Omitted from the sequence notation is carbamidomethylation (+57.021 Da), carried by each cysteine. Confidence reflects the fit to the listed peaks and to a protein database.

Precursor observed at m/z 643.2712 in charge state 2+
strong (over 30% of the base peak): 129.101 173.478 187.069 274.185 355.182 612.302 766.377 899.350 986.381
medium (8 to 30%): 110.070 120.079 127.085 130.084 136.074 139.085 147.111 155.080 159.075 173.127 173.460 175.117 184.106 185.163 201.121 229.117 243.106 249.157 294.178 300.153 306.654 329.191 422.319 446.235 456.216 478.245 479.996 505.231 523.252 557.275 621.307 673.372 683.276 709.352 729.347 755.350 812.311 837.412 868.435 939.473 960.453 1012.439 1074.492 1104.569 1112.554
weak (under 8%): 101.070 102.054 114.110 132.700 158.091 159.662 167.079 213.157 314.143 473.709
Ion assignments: 147.111 -> y1 | 294.178 -> y2 | 523.252 -> y5 | 683.276 -> y6 | 812.311 -> y7 | 899.350 -> y8 | 986.381 -> y9 | 187.069 -> b2 | 300.153 -> b3 | 129.101 -> y1-H2O | 130.084 -> y1-NH3 | 505.231 -> y5-H2O | 159.075 -> a2 | 102.054 -> imm. E | 120.079 -> imm. F
First choice: DAISSECGGDFK [leaning, 70%] or DALSSECGGDFK [doubtful, 30%]
Neutral mass: 1284.528 Da

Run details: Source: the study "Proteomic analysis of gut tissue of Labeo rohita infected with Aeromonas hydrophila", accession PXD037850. Species sampled: Labeo rohita. Recorded for this sample: material: intestine tissue; treatment: vehicle (PBS injection); time: 48 hours post infection. Protease: trypsin. Acquired on Orbitrap Fusion with HCD.